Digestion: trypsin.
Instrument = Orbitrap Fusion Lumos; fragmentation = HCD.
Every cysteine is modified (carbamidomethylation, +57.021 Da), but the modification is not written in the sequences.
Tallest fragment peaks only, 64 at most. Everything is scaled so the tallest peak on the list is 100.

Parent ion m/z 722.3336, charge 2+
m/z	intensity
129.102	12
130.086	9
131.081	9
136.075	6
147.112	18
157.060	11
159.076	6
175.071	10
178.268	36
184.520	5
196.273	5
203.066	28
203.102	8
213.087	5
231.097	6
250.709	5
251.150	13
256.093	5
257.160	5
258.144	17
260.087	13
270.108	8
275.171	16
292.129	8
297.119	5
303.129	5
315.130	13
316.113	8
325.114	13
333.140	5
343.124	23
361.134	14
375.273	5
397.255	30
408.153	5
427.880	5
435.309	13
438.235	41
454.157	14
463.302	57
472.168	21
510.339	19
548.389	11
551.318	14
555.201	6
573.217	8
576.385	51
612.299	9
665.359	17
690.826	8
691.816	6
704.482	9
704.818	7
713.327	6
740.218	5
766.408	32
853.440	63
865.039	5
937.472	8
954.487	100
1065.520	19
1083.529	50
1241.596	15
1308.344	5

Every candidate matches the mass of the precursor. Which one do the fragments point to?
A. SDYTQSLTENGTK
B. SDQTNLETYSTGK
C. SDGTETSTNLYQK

C

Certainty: very strong
Fragment matches: y8 (954.487), y7 (853.440), y9 (1083.529), y3 (438.235), y6 (766.408), b2 (203.066), b4-H2O (343.124), b5-H2O (472.168), y9-H2O (1065.520), y1 (147.112), y5 (665.359), y2-NH3 (258.144), y2 (275.171), y11 (1241.596), y4 (551.318), b4 (361.134), b3 (260.087), y1-H2O (129.102), a2 (175.071), y1-NH3 (130.086), y11-H2O++ (612.299), internal-GT-CO (131.081), b6-H2O (573.217), internal-YQ (292.129), internal-TE-CO (203.102), internal-TE (231.097), precursor-H2O++ (713.327), Y immonium (136.075), internal-GT (159.076), a4 (333.140), y2-H2O (257.160), internal-STN (303.129), internal-TE-H2O (213.087)